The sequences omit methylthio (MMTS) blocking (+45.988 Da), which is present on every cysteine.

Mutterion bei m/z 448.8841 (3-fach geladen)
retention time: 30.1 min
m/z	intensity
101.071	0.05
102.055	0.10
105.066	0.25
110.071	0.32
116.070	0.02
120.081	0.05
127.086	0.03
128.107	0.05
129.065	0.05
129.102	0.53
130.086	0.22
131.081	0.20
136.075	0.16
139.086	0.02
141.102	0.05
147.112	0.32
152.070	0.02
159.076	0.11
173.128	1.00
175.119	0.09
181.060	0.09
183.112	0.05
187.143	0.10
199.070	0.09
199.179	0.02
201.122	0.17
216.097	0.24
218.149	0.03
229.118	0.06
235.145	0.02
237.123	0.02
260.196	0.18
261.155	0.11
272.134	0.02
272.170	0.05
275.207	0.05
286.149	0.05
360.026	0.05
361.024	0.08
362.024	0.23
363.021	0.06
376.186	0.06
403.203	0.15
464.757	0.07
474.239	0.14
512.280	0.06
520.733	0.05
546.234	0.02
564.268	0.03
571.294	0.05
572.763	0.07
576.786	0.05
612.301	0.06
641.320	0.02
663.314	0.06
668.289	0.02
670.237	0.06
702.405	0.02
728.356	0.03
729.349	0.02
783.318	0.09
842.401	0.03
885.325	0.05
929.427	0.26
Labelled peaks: 101.071 [Imm-Q] | 102.055 [Imm-E] | 110.071 [Imm-H] | 129.102 [y1-H2O] | 130.086 [y1-NH3] | 147.112 [y1] | 173.128 [a2] | 183.112 [b2-H2O] | 201.122 [b2] | 216.097 [SQ internal] | 229.118 [DI internal] | 260.196 [y2] | 512.280 [y4] | 520.733 [y9-NH3++] | 572.763 [y10++] | 641.320 [y5] | 728.356 [y6] | 842.401 [y7] | 929.427 [y8]
Best candidate: SISQSNSEHDIK
Est. probability: 99%
Also possible: n/a
PTMs: none; Formula: C54H89N17O23; Calculated monoisotopic mass: 1343.6317 Da; Mass error: -0.9 ppm; Intensity explained: 54%; Source protein: Benzil reductase ((S)-benzoin forming) IRC24 (IRC24, P40580); Protein's organism: Saccharomyces cerevisiae; Precursor neutral mass: 1343.630 Da; Residues the ladder does not order: S1-I2, S3-Q4, H9-D10

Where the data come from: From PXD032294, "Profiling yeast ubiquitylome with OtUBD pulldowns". In terms of species, the sample is from Saccharomyces cerevisiae. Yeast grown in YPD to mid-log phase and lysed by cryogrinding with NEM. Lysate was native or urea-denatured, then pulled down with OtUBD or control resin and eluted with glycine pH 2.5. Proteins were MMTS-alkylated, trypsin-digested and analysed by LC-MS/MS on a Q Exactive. Sample details: material: whole cell lysate, affinity pulldown eluate; medium: YPD; time: mid-exponential phase. The protein sample was treated with trypsin for digestion. These spectra were measured on Q Exactive.